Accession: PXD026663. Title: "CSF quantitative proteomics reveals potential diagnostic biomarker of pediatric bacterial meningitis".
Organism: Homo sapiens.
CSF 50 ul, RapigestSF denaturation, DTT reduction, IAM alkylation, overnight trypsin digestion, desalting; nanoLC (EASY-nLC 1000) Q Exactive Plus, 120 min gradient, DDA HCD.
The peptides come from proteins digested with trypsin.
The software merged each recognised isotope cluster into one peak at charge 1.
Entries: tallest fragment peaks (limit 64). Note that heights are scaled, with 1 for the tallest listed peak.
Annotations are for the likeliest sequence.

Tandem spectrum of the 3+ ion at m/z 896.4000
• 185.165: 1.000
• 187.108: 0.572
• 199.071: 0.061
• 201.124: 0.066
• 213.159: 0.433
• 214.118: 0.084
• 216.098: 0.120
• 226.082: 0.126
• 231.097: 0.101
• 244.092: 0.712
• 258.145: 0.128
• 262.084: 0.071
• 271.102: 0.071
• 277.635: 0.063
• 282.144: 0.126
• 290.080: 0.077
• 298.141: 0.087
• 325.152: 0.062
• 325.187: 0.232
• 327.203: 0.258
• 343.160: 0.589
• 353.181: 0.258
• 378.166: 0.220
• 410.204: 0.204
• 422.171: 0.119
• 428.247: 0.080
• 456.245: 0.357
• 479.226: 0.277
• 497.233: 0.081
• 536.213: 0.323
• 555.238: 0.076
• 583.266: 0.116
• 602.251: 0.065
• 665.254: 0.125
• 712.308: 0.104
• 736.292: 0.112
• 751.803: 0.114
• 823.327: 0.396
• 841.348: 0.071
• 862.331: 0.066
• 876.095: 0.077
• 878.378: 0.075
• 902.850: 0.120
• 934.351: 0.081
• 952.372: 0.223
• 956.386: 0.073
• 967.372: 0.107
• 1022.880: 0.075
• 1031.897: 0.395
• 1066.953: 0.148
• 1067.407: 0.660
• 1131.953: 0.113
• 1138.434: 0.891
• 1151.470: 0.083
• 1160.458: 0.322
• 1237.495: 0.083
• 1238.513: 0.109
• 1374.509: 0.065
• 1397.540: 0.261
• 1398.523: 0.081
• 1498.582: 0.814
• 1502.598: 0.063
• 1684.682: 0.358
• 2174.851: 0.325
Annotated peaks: 185.17 -> a2 | 201.12 -> VT internal | 213.16 -> b2 | 214.12 -> VN internal | 216.10 -> NE-CO internal | 226.08 -> NE-H2O internal | 231.10 -> TE internal | 244.09 -> NE internal | 258.15 -> AK[+58.0055] internal | 262.08 -> TC[+57.0215] internal | 325.15 -> VNE-H2O internal | 327.20 -> b3 | 343.16 -> VNE internal | 378.17 -> TEF internal | 422.17 -> y3 | 456.25 -> b4 | 536.21 -> y4 | 665.25 -> y5 | 736.29 -> y6 | 823.33 -> y7 | 878.38 -> y15++ | 934.35 -> y8-H2O | 952.37 -> y8 | 1066.95 -> y18++ | 1067.41 -> y9 | 1138.43 -> y10 | 1237.50 -> y11 | 1397.54 -> y12 | 1498.58 -> y13 | 1684.68 -> y14
ID: LVNEVTEFAK[+58.0055]TC[+57.0215]VADESAENC[+57.0215]DK (75%)
Measured neutral mass: 2686.178 Da